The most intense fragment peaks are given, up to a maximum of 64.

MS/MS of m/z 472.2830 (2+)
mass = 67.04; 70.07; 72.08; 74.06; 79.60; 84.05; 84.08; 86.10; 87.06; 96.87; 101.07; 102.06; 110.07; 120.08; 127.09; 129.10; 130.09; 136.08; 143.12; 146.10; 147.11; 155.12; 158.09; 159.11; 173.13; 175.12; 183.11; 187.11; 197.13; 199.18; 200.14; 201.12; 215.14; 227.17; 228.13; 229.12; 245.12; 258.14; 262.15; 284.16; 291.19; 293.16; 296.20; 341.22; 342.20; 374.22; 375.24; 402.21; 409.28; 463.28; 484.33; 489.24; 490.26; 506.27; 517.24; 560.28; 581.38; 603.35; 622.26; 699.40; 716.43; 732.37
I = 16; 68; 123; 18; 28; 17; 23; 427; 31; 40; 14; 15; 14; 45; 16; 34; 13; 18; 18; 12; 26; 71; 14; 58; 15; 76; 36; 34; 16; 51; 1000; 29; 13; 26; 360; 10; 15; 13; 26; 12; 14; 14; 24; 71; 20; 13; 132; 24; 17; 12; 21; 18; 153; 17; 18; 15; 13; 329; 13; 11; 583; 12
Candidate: INLLDSLR, 95%
Chemical formula: C41H74N12O13
Monoisotopic mass: 942.5498 Da
Mass error: +1.7 ppm
Intensity explained: 76%
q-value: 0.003
Precursor neutral mass: 942.551 Da
Interpreted peaks:
86.10	Imm-L/I
87.06	Imm-N
158.09	y1-NH3
173.13	internal-SL-CO
175.12	y1
183.11	internal-SL-H2O
199.18	internal-LL-CO
200.14	a2
201.12	internal-SL
227.17	internal-LL
228.13	b2
229.12	internal-LD
341.22	b3
375.24	y3
463.28	precursor-H2O 2+
490.26	y4
603.35	y5
699.40	y6-NH3
716.43	y6
Likely co-fragmented peptide: SVVTTVVTAADAAGR (3+), giving b2 187.11, y4 374.22, y5 489.24, y6 560.28, y8 732.37

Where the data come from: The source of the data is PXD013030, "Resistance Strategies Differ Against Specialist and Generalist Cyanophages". Experimental condition: organism: Synechococcus; treatment: cyanophage infection. For digestion, trypsin was used. Data were collected with HCD fragmentation on Q Exactive.